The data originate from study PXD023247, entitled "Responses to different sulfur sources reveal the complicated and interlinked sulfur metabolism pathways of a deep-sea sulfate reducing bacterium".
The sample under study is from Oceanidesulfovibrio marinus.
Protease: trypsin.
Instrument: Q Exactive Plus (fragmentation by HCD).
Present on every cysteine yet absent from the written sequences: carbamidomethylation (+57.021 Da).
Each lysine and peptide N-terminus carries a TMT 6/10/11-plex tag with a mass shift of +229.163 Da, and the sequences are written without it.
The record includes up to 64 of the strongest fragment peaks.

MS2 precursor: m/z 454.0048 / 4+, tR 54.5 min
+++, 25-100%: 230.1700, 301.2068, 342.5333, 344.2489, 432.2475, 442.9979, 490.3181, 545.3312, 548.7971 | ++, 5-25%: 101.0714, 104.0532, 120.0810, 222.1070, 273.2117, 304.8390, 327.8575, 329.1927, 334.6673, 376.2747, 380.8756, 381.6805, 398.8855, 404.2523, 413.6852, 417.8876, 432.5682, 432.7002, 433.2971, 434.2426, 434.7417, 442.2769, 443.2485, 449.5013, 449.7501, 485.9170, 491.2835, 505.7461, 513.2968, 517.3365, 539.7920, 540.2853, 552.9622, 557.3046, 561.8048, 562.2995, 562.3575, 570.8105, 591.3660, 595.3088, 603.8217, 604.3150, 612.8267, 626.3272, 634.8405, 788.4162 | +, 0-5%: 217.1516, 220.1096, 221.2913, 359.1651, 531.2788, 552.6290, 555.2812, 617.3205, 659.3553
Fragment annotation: no ion series assigned
Potential peptides: unassigned
Precursor neutral mass: 1811.990 Da